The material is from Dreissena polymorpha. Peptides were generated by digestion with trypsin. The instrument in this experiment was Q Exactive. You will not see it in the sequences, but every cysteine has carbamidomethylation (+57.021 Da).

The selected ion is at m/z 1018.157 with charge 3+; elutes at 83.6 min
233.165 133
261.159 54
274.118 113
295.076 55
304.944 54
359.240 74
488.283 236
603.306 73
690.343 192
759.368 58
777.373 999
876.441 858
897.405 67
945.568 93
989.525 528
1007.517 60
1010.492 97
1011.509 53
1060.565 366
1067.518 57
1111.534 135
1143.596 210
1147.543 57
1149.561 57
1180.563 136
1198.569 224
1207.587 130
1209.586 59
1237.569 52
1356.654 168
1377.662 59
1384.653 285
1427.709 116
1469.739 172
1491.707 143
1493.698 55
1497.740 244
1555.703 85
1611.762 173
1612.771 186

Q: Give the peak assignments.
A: y3 at 359.240, y4 at 488.283, y5 at 603.306, y6 at 690.343, y7 at 777.373, y8 at 876.441, y9 at 989.525, y10 at 1060.565, y11 at 1207.587, y14 at 1555.703, b2 at 261.159, b7 at 897.405, b8 at 1010.492, b9 at 1111.534, b10 at 1198.569, b11 at 1384.653, b12 at 1497.740, b13 at 1611.762, y7-H2O at 759.368, y11-CH4SO at 1143.596, y13-CH4SO at 1377.662, y14-CH4SO at 1491.707, b10-H2O at 1180.563, a2 at 233.165, a11 at 1356.654, a12 at 1469.739, internal SW at 274.118, internal M[+15.9949]M[+15.9949] at 295.076, b13 13C at 1612.771

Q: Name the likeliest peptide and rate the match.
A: FLSDYRDLTSWINSM[+15.9949]M[+15.9949]ALVSSDELAR
Estimated confidence: 0.90
Other contenders: n/a

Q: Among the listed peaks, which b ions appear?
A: b2, b7, b8, b9, b10, b11, b12 and b13.

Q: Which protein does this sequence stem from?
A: SH3 domain-containing protein (DPMN_194384, A0A9D3XYY4), residues 997 to 1022 (not unique: other genes encoding it, 1).

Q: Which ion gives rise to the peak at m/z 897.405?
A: That peak, m/z 897.405, is b7: the first 7 residues (FLSDYRD), charge 1+.